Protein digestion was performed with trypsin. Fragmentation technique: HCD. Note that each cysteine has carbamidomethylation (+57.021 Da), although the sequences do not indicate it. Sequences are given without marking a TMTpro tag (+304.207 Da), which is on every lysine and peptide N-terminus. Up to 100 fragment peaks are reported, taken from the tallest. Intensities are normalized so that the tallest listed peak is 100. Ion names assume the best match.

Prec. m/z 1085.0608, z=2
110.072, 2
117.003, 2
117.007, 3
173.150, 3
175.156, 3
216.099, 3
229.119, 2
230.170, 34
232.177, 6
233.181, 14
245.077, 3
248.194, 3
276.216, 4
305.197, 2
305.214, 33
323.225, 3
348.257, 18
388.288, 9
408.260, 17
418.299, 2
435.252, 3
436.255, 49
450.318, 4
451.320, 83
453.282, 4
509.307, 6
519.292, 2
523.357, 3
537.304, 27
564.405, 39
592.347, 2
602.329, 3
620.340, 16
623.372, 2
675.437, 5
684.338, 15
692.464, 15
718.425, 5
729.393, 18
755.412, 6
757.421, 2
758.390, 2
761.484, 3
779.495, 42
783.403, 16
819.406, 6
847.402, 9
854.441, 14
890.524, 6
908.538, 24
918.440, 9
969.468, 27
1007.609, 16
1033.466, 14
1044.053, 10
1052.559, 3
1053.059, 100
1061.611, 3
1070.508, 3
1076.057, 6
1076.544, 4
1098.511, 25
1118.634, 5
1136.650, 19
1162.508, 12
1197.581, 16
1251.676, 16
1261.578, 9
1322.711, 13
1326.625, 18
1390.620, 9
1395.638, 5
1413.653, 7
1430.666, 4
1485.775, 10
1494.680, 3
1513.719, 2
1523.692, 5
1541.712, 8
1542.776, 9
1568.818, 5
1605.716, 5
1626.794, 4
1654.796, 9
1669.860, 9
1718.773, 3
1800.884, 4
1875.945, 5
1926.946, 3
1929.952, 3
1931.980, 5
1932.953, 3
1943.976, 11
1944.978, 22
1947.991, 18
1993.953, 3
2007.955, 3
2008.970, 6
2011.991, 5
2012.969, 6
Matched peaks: y1 451.32; y2 564.41; y3 692.46; y4 779.50; y5 908.54; y6 1007.61; y7 1136.65; y8 1251.68; y9 1322.71; y10 1485.78; b1 436.26; b2 537.30; b3 684.34; b4 847.40; b5 918.44; b6 1033.47; b7 1162.51; b8 1261.58; b9 1390.62; b11 1605.72; y3-NH3 675.44; y4-H2O 761.48; y5-H2O 890.52; y7-H2O 1118.63; y11-CH4SO 1568.82; y12-CH4SO 1669.86; b2-H2O 519.29; b3-CH4SO 620.34; b4-CH4SO 783.40; b5-CH4SO 854.44; b6-CH4SO 969.47; b7-CH4SO 1098.51; b8-CH4SO 1197.58; b9-CH4SO 1326.63; b10-CH4SO 1413.65; b11-CH4SO 1541.71; b12-CH4SO 1654.80; a1 408.26; a2 509.31; a4 819.41; prec-CH4SO^2 1053.06; prec-H2O^2 1076.06; prec-NH3^2 1076.54; SQ internal 216.10; EV internal 229.12; DE internal 245.08; intact tag 305.21
Leading candidate: MTM[Oxidation]YADEVESQLK, 99%
Molecular formula: C81[13C]14H155N17[15N]4O31S2; Matched intensity: 72%; Protein's organism: Homo sapiens; Precursor neutral mass: 2168.107 Da